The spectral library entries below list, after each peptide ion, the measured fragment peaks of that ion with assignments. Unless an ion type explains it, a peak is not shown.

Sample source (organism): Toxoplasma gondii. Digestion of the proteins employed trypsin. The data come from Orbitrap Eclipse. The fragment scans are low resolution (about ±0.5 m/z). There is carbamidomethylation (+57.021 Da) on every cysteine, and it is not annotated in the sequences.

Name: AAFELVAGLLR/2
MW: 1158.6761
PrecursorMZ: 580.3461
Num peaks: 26
86.10 40 imm L/I
115.12 10 a2
120.06 79 imm F
143.06 10 b2
175.13 20 y1
288.28 10 y2
290.24 20 b3
402.25 17 b4-NH3
419.23 18 b4
458.37 48 y4
459.28 10 y4 isotope
504.26 8 a5
529.41 81 y5
530.35 20 y5 isotope
532.33 15 b5
533.28 7 b5 isotope
571.47 9 p-H2O^2
603.38 11 a6
628.49 100 y6
629.48 28 y6 isotope
741.55 79 y7
742.56 25 y7 isotope
870.62 45 y8
871.64 18 y8 isotope
1017.66 14 y9
1018.76 9 y9 isotope
Certainty: 99%

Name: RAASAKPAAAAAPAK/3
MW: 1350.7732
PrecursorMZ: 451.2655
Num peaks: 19
129.15 100 a1 or y1-H2O
147.08 24 y1
315.27 61 y3
341.82 26 b7^2
377.41 21 b8^2
384.39 45 y9^2
386.29 31 y4 or b4
448.42 16 y10^2 or b10^2
457.32 54 y5 or b5
483.90 21 y11^2 or b11^2
519.45 16 b12^2
528.39 17 y6
585.38 98 b6
586.43 25 b6 isotope
599.40 39 y7
670.48 34 y8
671.45 12 y8 isotope
767.49 24 y9
768.47 12 y9 isotope
Certainty: 99%

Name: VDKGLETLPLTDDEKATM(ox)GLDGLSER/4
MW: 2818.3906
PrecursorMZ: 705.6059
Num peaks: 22
391.18 10 y3
428.93 17 b8^2
513.34 10 b5
561.38 34 y5
642.43 19 b6
655.53 64 y18^3
676.39 26 y6
677.37 14 y6 isotope
712.16 17 y13^2
725.50 19 b7-H2O
743.48 29 b7
769.62 13 y14^2
827.37 36 y15^2
838.51 16 b8-H2O
846.49 15 y8
856.63 34 b8
857.59 14 b8 isotope
877.70 80 y16^2
882.50 31 b25^3
934.22 36 y17^2
982.80 100 y18^2
1094.57 17 y10
Certainty: 98%

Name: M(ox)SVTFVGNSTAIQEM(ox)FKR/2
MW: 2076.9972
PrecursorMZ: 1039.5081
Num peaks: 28
175.19 36 y1
235.13 47 b2
316.21 23 b3-H2O
334.20 58 b3
417.30 53 b4-H2O
435.28 33 b4
564.29 25 b5-H2O
582.36 18 b5
653.48 20 a6
663.41 16 b6-H2O
699.55 16 y12^2
726.47 16 y5
822.60 16 y14^2
854.56 28 y6
873.27 19 y15^2
922.63 23 y16^2
967.46 28 y7
1030.83 19 p-H2O^2
1139.63 16 y9
1226.76 22 y10
1340.83 18 y11
1341.80 17 y11 isotope
1397.89 100 y12
1398.84 77 y12 isotope
1496.85 36 y13
1497.91 28 y13 isotope
1644.01 17 y14
1644.99 16 y14 isotope
Certainty: 99%